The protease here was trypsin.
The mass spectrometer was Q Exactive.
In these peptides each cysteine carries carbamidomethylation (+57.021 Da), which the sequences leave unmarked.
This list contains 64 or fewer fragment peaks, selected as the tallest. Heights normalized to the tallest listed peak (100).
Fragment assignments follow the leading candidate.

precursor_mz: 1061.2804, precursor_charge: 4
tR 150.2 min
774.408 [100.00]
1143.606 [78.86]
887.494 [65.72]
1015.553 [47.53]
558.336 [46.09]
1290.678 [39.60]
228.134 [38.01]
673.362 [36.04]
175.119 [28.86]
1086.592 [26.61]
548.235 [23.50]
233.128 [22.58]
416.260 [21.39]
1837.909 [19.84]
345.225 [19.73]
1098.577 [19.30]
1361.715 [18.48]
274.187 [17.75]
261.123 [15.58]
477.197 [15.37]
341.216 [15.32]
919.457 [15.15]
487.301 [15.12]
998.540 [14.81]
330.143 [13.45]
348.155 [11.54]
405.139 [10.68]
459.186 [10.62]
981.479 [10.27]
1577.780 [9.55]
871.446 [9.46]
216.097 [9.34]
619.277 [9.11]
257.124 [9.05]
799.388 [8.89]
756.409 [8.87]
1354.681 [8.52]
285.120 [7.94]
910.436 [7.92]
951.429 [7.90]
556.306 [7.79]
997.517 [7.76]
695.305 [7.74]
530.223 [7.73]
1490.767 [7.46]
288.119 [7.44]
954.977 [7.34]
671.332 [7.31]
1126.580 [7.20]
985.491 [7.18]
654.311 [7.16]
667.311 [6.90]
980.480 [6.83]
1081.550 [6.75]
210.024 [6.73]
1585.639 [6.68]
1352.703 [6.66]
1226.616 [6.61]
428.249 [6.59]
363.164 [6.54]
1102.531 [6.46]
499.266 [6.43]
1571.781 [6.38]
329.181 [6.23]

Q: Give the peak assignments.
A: {"175.119": "y_1", "216.097": "SQ internal", "228.134": "b_2", "233.128": "PY-CO internal", "257.124": "QQ internal", "261.123": "PY internal", "274.187": "y_2", "288.119": "SEA internal", "329.181": "QLS internal", "330.143": "PYS-H2O internal", "341.216": "b_3", "345.225": "y_3", "348.155": "PYS internal", "363.164": "QYA internal", "416.260": "y_4", "428.249": "b_4", "477.197": "PYSE internal", "487.301": "y_5", "548.235": "PYSEA internal", "556.306": "b_5", "558.336": "y_6", "673.362": "y_7", "695.305": "PYSEAF internal", "756.409": "y_8-H2O", "774.408": "y_8", "871.446": "b_8", "887.494": "y_9", "919.457": "y_18 2+", "954.977": "y_19 2+", "985.491": "b_9", "1015.553": "y_10", "1081.550": "b_10-NH3", "1086.592": "y_11", "1098.577": "b_10", "1126.580": "y_12-NH3", "1143.606": "y_12", "1290.678": "y_13", "1354.681": "b_12", "1361.715": "y_14", "1490.767": "y_15", "1571.781": "b_14-NH3", "1577.780": "y_16", "1837.909": "y_18"}

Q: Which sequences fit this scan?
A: VQLSQSLDNLQQYAQTTSQSLAPYSEAFGAQLTDAAAAVR
Estimated probability: 99%

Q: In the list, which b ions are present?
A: b2, b3, b4, b5, b8, b9, b10 and b12.

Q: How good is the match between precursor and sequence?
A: Compared with the calculated m/z (1061.2792), the error amounts to +1.1 ppm.

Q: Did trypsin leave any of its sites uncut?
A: It has none.

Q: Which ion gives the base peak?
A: At m/z 774.408: y_8, corresponding to the last 8 residues (TDAAAAVR), charge 1+.